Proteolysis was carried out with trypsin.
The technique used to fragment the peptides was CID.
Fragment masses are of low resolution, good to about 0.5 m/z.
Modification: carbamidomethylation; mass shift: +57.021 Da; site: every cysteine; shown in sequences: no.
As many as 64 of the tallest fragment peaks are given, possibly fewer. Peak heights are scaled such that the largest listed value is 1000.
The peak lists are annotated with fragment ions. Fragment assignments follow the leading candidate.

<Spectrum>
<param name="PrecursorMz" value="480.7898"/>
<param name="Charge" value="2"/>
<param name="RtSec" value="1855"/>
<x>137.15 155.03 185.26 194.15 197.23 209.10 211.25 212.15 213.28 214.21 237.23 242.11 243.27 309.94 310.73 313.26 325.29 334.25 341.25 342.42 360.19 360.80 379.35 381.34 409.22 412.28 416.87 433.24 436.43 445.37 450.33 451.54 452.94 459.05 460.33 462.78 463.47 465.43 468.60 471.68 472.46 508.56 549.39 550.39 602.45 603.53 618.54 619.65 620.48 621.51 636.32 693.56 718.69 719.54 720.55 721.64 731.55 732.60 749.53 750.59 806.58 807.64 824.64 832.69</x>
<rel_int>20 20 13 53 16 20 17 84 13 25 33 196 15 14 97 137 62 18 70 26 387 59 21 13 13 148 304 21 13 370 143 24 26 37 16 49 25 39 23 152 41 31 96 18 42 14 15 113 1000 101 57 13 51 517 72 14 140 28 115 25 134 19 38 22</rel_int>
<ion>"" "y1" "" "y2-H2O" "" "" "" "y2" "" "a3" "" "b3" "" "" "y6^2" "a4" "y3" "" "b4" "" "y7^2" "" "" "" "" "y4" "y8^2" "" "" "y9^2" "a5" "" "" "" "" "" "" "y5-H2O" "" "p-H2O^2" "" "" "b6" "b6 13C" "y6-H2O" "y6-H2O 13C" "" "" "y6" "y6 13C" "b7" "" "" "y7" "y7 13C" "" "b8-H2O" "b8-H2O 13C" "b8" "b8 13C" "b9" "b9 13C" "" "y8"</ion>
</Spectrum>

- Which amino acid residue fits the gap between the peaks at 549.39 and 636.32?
  A residue mass of 87.03, that of serine (S), matches the observed gap of 86.93.

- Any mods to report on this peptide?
  Yes, it has a heavy SILAC label on K10.

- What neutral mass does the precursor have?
  Mass (neutral) 959.565 Da, computed as (m/z − 1.00728) × 2.

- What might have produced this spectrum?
  #1 AGIVHASIGK(+8) | near certain

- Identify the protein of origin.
  Large ribosomal subunit protein uL1 (rplA, A6QEJ0), residues 168 to 177.

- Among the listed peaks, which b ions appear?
  b3, b4, b6, b7, b8 and b9.